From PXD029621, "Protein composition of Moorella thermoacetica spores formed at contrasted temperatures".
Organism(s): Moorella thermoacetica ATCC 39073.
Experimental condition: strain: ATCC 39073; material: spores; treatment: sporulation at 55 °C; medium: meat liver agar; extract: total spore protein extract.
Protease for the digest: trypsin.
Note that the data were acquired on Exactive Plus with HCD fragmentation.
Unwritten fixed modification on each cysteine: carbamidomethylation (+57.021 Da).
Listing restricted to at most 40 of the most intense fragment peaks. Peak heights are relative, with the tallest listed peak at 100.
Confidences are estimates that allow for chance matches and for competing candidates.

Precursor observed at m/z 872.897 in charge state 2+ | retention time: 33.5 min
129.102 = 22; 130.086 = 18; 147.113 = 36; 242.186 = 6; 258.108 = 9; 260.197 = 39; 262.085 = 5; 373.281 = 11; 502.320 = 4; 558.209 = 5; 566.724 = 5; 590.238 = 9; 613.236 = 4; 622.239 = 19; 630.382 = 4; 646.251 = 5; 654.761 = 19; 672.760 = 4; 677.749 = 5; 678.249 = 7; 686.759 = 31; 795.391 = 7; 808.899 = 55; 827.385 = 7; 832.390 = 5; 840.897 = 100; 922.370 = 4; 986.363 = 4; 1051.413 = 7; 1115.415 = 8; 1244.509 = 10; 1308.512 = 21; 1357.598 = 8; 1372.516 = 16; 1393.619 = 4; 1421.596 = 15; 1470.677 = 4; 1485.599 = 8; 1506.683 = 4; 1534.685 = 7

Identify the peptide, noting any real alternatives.
M(+15.99)NM(+15.99)YREEEQEIIK
How sure: 0.99
Alternative assignments: n/a

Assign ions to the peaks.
{"129.102": "y1-H2O", "130.086": "y1-NH3", "147.113": "y1", "242.186": "y2-H2O", "260.197": "y2", "262.085": "b2", "373.281": "y3", "502.320": "y4", "558.209": "b8^2", "613.236": "b9-H2O^2", "622.239": "b9^2", "630.382": "y5", "677.749": "b10-H2O^2", "678.249": "b10-NH3^2", "686.759": "b10^2", "840.897": "p-CH4SO^2", "922.370": "b7-CH4SO", "986.363": "b7", "1051.413": "b8-CH4SO", "1115.415": "b8", "1308.512": "b10-CH4SO", "1372.516": "b10", "1421.596": "b11-CH4SO", "1485.599": "b11", "1534.685": "b12-CH4SO"}

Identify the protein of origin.
Sulfide dehydrogenase (Flavoprotein) subunit SudB (Moth_1518, Q2RIB2), residues 257 to 269 (shared; other genes: 2).